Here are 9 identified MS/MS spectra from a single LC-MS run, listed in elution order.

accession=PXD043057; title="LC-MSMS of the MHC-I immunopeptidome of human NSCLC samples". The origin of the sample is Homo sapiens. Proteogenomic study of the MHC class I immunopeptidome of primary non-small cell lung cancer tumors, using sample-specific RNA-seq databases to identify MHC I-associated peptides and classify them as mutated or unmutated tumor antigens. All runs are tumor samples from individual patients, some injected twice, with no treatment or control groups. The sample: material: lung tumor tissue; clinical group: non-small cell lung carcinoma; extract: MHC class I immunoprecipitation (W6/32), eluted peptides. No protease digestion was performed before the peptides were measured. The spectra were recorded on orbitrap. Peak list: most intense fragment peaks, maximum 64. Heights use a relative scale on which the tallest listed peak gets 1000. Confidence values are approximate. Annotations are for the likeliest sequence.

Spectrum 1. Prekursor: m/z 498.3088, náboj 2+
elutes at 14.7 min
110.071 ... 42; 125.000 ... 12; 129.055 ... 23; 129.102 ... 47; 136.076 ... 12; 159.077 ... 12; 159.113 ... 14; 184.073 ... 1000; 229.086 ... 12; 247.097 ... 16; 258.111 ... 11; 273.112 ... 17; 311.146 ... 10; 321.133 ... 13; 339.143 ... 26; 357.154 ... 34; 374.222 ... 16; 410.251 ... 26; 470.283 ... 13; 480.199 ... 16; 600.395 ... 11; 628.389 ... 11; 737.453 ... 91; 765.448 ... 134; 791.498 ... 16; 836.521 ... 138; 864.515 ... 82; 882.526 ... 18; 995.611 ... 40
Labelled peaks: b6 = 628.389, b7 +H = 765.448, b8 +V = 864.515, b7-H2O++ = 374.222, a6 = 600.395, a7 = 737.453, a8 = 836.521, precursor = 995.611, immonium H = 110.071
Best hit: GRSKKAHVL
How sure: fairly confident
Next best: none
PTMs: none; Calculated monoisotopic mass: 994.6036 Da; Share of listed intensity explained: 30%

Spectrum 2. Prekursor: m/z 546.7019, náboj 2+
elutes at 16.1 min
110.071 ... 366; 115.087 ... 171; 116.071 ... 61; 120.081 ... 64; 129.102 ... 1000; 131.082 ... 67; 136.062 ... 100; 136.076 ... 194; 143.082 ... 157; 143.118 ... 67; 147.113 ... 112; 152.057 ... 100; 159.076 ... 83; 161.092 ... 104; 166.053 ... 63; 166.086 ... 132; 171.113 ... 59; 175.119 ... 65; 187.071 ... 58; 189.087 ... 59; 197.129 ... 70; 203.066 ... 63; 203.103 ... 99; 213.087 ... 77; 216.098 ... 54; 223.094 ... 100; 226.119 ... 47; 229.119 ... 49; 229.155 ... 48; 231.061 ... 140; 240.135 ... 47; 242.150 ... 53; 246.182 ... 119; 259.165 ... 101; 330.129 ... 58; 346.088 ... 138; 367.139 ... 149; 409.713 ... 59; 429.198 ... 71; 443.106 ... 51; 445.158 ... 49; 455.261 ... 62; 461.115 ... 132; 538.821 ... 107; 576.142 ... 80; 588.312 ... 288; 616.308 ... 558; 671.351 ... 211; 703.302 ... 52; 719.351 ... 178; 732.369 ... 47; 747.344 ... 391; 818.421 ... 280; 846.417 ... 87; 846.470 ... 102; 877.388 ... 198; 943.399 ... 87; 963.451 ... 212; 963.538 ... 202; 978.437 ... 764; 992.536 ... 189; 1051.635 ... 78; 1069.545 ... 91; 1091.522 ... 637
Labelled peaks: y2 +AA = 161.092, b2 +AA = 143.082, b3 +V = 242.150, a2 = 115.087
Best hit: AAVDDDDDDAA
How sure: fairly confident
Next best: none
PTMs: none; Calculated monoisotopic mass: 1091.3891 Da; Share of listed intensity explained: 5%; Species: Homo sapiens

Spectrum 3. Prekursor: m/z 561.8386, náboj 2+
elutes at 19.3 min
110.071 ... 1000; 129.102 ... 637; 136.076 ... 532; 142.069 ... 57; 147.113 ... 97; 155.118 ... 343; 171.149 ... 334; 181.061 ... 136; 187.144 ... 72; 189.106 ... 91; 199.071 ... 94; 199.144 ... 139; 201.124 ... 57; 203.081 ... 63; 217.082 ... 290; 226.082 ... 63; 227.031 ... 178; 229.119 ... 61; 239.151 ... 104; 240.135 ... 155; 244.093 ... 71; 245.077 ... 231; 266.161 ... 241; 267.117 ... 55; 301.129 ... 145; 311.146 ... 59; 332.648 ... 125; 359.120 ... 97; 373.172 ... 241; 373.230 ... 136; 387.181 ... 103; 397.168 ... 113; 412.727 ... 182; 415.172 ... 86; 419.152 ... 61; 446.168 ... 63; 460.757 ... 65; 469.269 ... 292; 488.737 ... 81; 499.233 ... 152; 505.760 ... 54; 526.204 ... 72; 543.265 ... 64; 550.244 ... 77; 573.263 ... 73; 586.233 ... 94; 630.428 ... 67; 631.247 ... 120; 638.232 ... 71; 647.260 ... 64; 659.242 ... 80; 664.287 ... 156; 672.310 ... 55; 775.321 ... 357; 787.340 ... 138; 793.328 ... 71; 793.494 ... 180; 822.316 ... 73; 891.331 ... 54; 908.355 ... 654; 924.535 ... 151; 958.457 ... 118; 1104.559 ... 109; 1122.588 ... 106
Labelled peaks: y1 +K = 147.113, y5 = 630.428, y6 +Y = 793.494, y7 +M = 924.535, b2 +VV = 199.144, y1-H2O = 129.102, a2 = 171.149, immonium Y = 136.076
Best hit: VVMYVQKKK
How sure: fairly confident
Next best: none
PTMs: none; Calculated monoisotopic mass: 1121.6631 Da; Share of listed intensity explained: 21%; Species: Homo sapiens

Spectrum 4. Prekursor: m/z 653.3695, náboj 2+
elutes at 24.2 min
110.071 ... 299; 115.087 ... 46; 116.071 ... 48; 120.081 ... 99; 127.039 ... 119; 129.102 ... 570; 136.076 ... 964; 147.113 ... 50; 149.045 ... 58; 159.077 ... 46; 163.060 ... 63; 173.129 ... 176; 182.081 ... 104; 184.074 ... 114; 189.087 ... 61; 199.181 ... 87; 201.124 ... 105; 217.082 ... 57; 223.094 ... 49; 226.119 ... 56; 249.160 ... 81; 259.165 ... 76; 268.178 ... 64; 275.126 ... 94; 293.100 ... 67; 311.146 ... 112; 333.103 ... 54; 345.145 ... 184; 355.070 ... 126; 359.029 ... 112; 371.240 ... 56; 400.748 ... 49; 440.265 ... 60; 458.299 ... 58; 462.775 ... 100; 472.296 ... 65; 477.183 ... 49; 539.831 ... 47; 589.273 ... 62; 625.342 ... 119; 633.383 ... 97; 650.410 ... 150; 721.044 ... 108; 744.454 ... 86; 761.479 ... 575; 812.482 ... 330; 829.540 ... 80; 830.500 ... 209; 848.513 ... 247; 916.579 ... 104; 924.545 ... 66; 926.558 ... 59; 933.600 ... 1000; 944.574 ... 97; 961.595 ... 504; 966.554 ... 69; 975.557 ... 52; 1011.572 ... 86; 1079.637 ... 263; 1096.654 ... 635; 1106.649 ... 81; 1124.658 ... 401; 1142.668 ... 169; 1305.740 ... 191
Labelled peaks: y1 +Y = 182.081, y2 +Y = 345.145, b5 = 633.383, b6 +K = 761.479, b7 +S = 848.513, b8 +L = 961.595, b9 +Y = 1124.658, b2-NH3 = 268.178, b6-NH3 = 744.454, b7-H2O = 830.500, b8-NH3 = 944.574, b8-H2O++ = 472.296, b9-H2O = 1106.649, a8 = 933.600, precursor = 1305.740, immonium Y = 136.076
Best hit: KRKYGKSLYY
How sure: confident
Next best: none
PTMs: none; Calculated monoisotopic mass: 1304.7241 Da; Share of listed intensity explained: 47%

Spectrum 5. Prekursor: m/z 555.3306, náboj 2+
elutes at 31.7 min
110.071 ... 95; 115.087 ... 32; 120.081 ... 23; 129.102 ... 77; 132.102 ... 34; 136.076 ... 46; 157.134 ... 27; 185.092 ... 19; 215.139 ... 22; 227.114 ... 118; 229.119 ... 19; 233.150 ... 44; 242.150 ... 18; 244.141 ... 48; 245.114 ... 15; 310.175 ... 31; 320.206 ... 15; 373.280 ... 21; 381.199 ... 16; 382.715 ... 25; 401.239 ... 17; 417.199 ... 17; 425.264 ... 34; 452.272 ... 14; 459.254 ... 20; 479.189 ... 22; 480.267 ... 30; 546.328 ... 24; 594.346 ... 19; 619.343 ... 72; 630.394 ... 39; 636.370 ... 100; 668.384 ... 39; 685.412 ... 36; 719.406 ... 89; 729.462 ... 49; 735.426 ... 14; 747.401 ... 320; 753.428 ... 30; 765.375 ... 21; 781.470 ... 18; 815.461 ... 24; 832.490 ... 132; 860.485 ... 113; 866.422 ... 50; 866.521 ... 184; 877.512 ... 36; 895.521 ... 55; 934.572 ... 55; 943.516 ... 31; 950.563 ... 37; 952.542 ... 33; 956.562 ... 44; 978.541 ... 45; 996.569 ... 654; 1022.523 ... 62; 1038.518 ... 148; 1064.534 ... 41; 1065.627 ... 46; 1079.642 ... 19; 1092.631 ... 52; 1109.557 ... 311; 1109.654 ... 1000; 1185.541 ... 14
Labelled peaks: y1 +I = 132.102, y2 +T = 233.150, y5 +RQL = 630.394, y6 +V = 729.462, y7 +H = 866.521, b2 +SR = 244.141, b3 +H = 381.199, b4 +V = 480.267, b5 +R = 636.370, b6++ +Q = 382.715, b7 +L = 877.512, y2-H2O = 215.139, b2-NH3 = 227.114, b5-NH3 = 619.343, b5-NH3++ = 310.175, b6-NH3 = 747.401, b7-NH3 = 860.485, a4 = 452.272, precursor-H2O++ = 546.328, precursor = 1109.654, immonium H = 110.071
Best hit: SRHVRQLTI
How sure: confident
Next best: none
PTMs: none; Calculated monoisotopic mass: 1108.6465 Da; Share of listed intensity explained: 49%; Species: Homo sapiens

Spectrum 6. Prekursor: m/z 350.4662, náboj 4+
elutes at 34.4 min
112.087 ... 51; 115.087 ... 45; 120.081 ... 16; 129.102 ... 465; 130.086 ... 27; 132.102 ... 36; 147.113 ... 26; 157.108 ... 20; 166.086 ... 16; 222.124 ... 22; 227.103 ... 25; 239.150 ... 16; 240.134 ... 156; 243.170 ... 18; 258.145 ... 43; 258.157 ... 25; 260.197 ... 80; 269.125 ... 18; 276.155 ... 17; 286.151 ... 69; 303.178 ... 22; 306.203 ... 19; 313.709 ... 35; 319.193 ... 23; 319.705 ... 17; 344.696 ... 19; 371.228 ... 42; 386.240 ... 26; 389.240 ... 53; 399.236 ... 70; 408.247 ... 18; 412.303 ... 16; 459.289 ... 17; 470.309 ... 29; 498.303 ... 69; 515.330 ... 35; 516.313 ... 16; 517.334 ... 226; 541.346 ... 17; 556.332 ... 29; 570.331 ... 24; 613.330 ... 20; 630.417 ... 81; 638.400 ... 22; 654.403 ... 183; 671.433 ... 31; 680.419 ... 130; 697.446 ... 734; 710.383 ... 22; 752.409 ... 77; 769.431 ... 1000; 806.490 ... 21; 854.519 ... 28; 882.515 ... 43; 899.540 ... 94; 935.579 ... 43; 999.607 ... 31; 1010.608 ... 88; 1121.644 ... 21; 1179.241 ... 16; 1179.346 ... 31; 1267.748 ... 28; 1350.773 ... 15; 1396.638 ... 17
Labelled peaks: y1 +L = 132.102, y2 +K = 260.197, y3 +E = 389.240, y4 +K = 517.334, y5 +I = 630.417, b2 +RE = 286.151, b3 +I = 399.236, b4 +V = 498.303, b5 +R = 654.403, b6 +D = 769.431, b7 +I = 882.515, b8 +K = 1010.608, b9++ +E = 570.331, b10 +K = 1267.748, y2-NH3 = 243.170, y3-H2O = 371.228, b2-NH3 = 269.125, b5-NH3++ = 319.193, b6-NH3 = 752.409, b9-H2O = 1121.644, a2 = 258.157, a4 = 470.309, a7 = 854.519, int. KE-H2O = 240.134, int. KE = 258.145, int. KEK = 386.240, immonium R-NH3 = 112.087
Best hit: REIVRDIKEKL
How sure: confident
Next best: none
PTMs: none; Calculated monoisotopic mass: 1397.8354 Da; Share of listed intensity explained: 54%

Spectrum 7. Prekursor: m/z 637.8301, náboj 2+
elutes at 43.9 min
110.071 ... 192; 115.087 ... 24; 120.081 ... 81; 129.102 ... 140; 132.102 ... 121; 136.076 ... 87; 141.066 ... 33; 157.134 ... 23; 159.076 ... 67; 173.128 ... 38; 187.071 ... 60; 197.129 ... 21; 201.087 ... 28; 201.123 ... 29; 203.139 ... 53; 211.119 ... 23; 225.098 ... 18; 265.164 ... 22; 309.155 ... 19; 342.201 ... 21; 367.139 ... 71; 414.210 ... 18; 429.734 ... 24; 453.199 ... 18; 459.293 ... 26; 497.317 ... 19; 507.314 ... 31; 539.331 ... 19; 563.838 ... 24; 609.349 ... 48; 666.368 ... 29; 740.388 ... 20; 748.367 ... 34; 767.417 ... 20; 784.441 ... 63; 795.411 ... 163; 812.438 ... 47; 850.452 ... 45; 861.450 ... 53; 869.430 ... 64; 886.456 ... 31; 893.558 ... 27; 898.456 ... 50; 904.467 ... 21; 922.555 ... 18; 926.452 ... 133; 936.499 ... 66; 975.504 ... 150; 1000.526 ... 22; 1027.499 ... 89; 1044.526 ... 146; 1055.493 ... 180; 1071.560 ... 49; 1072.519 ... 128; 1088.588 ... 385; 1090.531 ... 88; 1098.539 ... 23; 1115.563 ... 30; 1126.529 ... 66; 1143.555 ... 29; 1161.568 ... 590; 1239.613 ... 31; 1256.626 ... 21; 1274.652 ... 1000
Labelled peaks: y1 +L = 132.102, y2 +A = 203.139, y6 = 748.367, y7 +L = 861.450, y9 +AR = 1088.588, b2 +GE = 187.071, b4 +AR = 414.210, b6++ +LR = 342.201, b7 +E = 812.438, b9 +ME = 1072.519, b10 +A = 1143.555, y8-NH3 = 1000.526, y9-NH3 = 1071.560, b6-NH3 = 666.368, b7-NH3 = 795.411, b8-NH3 = 926.452, b9-NH3 = 1055.493, b10-NH3 = 1126.529, a2 = 159.076, a7 = 784.441, a9 = 1044.526, a10 = 1115.563, precursor = 1274.652
Best hit: GEARLREMEAL
How sure: confident
Next best: none
PTMs: none; Calculated monoisotopic mass: 1273.6449 Da; Share of listed intensity explained: 55%; Species: Homo sapiens

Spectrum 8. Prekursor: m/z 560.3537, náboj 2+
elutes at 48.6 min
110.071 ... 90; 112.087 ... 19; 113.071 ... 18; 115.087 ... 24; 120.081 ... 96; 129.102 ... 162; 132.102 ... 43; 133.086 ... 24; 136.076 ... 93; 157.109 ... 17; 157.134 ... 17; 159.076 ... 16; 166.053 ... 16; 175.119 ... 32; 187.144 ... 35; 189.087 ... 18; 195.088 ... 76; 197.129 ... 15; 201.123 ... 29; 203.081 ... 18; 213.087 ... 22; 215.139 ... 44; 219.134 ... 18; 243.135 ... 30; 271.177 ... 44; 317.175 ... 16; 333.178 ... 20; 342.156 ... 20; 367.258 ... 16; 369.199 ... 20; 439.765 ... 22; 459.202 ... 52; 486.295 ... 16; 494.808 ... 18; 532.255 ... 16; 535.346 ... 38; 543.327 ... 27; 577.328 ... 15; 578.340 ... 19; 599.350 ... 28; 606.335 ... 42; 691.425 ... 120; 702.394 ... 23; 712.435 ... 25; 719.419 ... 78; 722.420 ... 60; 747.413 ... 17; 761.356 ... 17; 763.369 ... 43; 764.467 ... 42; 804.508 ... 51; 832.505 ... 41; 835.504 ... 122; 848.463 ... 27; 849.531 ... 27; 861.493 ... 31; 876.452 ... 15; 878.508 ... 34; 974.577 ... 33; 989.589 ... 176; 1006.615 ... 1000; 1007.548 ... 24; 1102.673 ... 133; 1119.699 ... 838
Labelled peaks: y1 +L = 132.102, y6 = 764.467, y7 +A = 835.504, b5 = 606.335, b6 +I = 719.419, b7 +L = 832.505, b8++ +R = 494.808, y2-NH3 = 271.177, y8-NH3 = 974.577, b6-NH3 = 702.394, b8-NH3++ = 486.295, a5 = 578.340, a6 = 691.425, a7 = 804.508, precursor = 1119.699, immonium R-NH3 = 112.087, immonium Y = 136.076
Best hit: KRASYILRL
How sure: fairly confident
Next best: none
PTMs: none; Calculated monoisotopic mass: 1118.6924 Da; Share of listed intensity explained: 37%; Species: Homo sapiens

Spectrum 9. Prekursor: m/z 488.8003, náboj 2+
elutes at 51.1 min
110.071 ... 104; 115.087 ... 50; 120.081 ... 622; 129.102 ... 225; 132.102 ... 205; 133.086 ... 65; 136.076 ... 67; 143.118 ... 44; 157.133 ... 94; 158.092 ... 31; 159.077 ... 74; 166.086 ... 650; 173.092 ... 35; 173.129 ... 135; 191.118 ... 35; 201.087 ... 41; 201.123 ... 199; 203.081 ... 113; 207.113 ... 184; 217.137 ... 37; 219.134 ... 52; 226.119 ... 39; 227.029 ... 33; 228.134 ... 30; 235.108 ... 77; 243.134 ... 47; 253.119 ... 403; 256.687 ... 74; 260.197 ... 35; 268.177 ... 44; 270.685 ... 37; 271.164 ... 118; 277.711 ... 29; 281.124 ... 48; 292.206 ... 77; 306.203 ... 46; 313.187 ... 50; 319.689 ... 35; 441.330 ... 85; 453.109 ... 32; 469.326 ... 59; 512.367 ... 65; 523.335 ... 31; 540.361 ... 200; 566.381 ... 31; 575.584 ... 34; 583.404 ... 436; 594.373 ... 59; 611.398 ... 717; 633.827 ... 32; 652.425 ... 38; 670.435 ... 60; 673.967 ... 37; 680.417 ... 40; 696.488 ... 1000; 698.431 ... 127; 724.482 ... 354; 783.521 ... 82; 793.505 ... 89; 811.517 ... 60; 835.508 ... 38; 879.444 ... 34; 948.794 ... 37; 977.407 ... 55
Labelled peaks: y1 +F = 166.086, y2 +S = 253.119, b4 = 469.326, b5 +A = 540.361, b5++ = 270.685, b6 +A = 611.398, b6++ = 306.203, b7 +L = 724.482, b8 +S = 811.517, y2-H2O = 235.108, b2-NH3 = 268.177, b5-NH3 = 523.335, b6-NH3 = 594.373, b8-H2O = 793.505, a4 = 441.330, a5 = 512.367, a6 = 583.404, a7 = 696.488, a8 = 783.521, int. LS-CO = 173.129, int. LS = 201.123, immonium F = 120.081
Best hit: KRAIAALSF
How sure: confident
Next best: none
PTMs: none; Calculated monoisotopic mass: 975.5866 Da; Share of listed intensity explained: 67%; Species: Homo sapiens